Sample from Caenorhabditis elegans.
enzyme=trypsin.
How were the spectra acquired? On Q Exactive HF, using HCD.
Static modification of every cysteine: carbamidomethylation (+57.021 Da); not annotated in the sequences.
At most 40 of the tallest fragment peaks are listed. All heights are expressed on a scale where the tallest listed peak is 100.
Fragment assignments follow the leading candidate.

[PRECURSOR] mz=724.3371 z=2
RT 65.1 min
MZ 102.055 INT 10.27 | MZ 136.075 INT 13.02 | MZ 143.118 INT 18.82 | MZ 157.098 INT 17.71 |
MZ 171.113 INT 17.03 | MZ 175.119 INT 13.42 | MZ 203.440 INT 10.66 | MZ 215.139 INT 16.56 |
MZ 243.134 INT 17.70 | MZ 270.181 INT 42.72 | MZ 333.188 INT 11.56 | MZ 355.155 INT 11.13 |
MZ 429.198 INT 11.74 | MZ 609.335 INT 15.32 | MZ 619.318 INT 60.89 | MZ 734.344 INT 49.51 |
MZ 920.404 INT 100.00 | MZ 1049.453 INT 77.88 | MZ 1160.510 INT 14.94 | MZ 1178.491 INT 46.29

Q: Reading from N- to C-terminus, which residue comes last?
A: Arginine, symbol R.

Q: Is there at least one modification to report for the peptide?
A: No, none to report.

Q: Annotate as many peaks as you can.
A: 175.119 [y1] | 333.188 [y3] | 619.318 [y6] | 734.344 [y7] | 920.404 [y9] | 1049.453 [y10] | 1178.491 [y11] | 157.098 [b2] | 270.181 [b3] | 143.118 [internal GL-CO] | 171.113 [internal GL] | 215.139 [internal LE-CO] | 243.134 [internal LE] | 429.198 [internal GLEE] | 102.055 [imm E]

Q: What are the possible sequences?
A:
1. VGLEEGEDGTQSAR, 99%

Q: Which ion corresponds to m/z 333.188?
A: What appears at m/z 333.188 is y3, namely the last 3 residues (SAR), charge 1+.

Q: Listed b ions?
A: b2 and b3.